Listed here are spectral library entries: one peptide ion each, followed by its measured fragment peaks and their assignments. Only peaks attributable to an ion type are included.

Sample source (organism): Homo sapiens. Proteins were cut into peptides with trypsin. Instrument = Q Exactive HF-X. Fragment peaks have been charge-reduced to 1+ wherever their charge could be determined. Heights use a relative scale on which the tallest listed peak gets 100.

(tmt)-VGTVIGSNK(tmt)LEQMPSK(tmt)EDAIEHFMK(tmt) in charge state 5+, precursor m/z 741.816
102.055 / 6 imm. E
104.053 / 12 imm. M
110.072 / 100 imm. H
120.081 / 20 imm. F
230.171 / 73 whole tag
249.099 / 8 int EH-H2O
257.141 / 9 int HF-CO
267.110 / 9 int EH
285.136 / 9 int HF
301.245 / 9 a1
329.240 / 13 b1
376.277 / 50 y1
386.261 / 6 b2
487.309 / 15 b3
507.318 / 94 y2
586.378 / 31 b4
616.364 / 6 int GSNK(tmt)
654.387 / 87 y3
699.461 / 17 b5
756.485 / 8 b6
786.423 / 13 int PSK(tmt)ED
791.446 / 50 y4
857.460 / 10 int PSK(tmt)EDA
902.479 / 7 y5-H2O
920.490 / 11 y5
1104.611 / 9 y7
1314.819 / 34 b9
1427.905 / 13 b10
1556.947 / 34 b11
1657.011 / 6 a12
1685.007 / 42 b12
1816.047 / 24 b13
1890.027 / 30 y12
2583.441 / 8 b18-H2O
2601.463 / 77 b18
2644.503 / 5 a19
2672.500 / 60 b19
2757.592 / 9 a20
2785.584 / 41 b20
2886.633 / 17 a21
2897.602 / 9 b21-NH3
2914.626 / 96 b21
3006.616 / 8 y20
3051.686 / 20 b22
3119.694 / 6 y21
How sure: almost certain, 99%